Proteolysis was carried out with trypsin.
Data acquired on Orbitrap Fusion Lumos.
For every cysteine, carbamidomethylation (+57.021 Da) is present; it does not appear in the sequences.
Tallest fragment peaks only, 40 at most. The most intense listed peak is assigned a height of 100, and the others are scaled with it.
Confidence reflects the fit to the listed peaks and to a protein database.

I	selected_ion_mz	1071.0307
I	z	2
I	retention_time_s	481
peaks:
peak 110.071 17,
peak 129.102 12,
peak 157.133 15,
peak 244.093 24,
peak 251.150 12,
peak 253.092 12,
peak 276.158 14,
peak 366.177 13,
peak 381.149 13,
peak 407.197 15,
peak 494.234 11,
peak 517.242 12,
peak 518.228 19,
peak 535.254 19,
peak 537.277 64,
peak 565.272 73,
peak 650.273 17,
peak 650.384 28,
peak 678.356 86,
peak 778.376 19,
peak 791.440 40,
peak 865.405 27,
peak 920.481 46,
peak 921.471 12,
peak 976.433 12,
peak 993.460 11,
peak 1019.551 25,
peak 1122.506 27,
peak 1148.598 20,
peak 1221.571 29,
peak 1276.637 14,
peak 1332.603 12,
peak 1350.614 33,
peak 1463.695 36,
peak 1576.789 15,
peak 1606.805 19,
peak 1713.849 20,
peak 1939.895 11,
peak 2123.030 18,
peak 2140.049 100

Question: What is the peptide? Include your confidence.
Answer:
- AIQDHLLEVEQSKDQMEK (confidence 0.99)

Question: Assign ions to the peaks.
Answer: 276.158: y2, 407.197: y3, 535.254: y4, 650.273: y5, 778.376: y6, 865.405: y7, 993.460: y8, 1122.506: y9, 1221.571: y10, 1350.614: y11, 1463.695: y12, 1576.789: y13, 1713.849: y14, 565.272: b5, 678.356: b6, 791.440: b7, 920.481: b8, 1019.551: b9, 1148.598: b10, 1276.637: b11, 1606.805: b14, 129.102: y1-H2O, 517.242: y4-H2O, 518.228: y4-NH3, 976.433: y8-NH3, 1332.603: y11-H2O, 1939.895: y16-NH3, 157.133: a2, 537.277: a5, 244.093: QD internal, 251.150: HL internal, 253.092: DH internal, 366.177: DHL internal, 381.149: QDH internal, 494.234: IQDH internal, 110.071: immonium H

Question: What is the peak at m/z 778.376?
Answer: The peak at m/z 778.376 is the ion y6, which here means the last 6 residues (KDQMEK), charge 1+.

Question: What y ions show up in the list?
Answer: y2, y3, y4, y5, y6, y7, y8, y9, y10, y11, y12, y13 and y14.